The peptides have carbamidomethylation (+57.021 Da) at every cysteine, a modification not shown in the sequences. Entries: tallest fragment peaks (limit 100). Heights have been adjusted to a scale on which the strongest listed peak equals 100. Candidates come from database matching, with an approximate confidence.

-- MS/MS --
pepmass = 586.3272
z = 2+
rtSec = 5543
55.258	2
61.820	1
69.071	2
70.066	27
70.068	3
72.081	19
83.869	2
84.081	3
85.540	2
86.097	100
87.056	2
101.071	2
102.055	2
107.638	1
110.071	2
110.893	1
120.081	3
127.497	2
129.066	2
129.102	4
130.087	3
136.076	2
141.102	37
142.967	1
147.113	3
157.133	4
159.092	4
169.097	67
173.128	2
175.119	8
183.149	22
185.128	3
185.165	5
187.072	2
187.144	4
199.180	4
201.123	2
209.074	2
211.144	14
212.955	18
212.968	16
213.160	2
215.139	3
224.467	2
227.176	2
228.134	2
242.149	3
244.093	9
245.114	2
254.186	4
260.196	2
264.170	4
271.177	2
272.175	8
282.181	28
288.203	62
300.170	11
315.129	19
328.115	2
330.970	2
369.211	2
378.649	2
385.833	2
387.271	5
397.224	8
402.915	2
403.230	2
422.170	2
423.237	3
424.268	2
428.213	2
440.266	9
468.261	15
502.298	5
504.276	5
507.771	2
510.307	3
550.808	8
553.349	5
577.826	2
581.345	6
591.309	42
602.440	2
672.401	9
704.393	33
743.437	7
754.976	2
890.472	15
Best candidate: APIWLSTDLR (99%)
Modifications: none | Chemical formula: C54H86N14O15 | Calculated mass: 1170.6397 Da | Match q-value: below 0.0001 | Protein: 2-isopropylmalate synthase (CNAG_05496, J9VZR6) | Organism: Cryptococcus neoformans | Residues the ladder does not order: none
Peak identities: y1 (175.12), y2 (288.20), y3 (403.23), y4 (504.28), y5 (591.31), y6 (704.39), y7 (890.47), y9²⁺ (550.81), b2 (169.10), b3 (282.18), b4 (468.26), b5 (581.35), y2-NH3 (271.18), b3-H2O (264.17), a2 (141.10), a3 (254.19), a4 (440.27), a5 (553.35), internal LS-CO (173.13), internal PI-CO (183.15), internal LS (201.12), internal PI (211.14), internal IW-CO (272.18), internal IW (300.17), internal PIW (397.22), internal PIWL (510.31), immonium P (70.07), immonium L/I (86.10), immonium W (159.09)

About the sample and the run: The biological material was derived from Cryptococcus neoformans VNI. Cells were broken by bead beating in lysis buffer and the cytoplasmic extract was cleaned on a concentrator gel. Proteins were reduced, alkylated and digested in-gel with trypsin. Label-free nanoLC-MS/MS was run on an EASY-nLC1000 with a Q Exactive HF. Experimental condition: strain: clinical isolate 2807 (VNI); material: cytoplasmic protein extract of yeast cells; medium: minimal medium. Digestion protease: trypsin. The mass spectrometer used for acquisition was Q Exactive HF.